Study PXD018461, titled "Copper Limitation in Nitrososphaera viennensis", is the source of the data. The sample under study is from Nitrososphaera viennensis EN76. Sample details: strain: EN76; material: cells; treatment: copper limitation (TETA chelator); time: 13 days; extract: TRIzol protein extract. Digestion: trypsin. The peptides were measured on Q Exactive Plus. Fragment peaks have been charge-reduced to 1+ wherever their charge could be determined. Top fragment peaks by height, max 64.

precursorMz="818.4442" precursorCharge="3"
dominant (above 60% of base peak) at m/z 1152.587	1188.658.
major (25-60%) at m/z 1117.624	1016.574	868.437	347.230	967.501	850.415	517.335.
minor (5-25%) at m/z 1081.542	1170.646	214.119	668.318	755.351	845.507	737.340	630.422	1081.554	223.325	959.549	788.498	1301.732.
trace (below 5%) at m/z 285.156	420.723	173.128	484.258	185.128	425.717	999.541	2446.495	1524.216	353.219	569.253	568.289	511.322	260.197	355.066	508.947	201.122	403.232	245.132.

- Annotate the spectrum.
  173.128 internal SI-CO
185.128 internal AI
201.122 internal SI
214.119 internal VN
260.197 y2
285.156 internal VNA
347.230 y3
425.717 b9-H2O++
484.258 b10++
517.335 y5
568.289 b12-NH3++
569.253 b6
630.422 y6
668.318 b7
737.340 b8-H2O
755.351 b8
788.498 y8
845.507 y9
850.415 b9-H2O
868.437 b9
959.549 y10
967.501 b10
999.541 y11-NH3
1016.574 y11
1081.542 b11
1117.624 y12
1152.587 b12
1170.646 y13-H2O
1188.658 y13
1301.732 y14

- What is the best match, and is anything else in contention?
  ATMHGAVSIVNAIATGNGSALGISLK
Confidence in the match: 99%

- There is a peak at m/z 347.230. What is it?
  m/z: 347.230 | Ion: y3 | Description: the last 3 residues (SLK), charge 1+

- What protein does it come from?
  Shikimate kinase (aroK, A0A060HGS3), residues 10 to 35.

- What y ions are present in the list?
  y2, y3, y5, y6, y8, y9, y10, y11, y12, y13 and y14.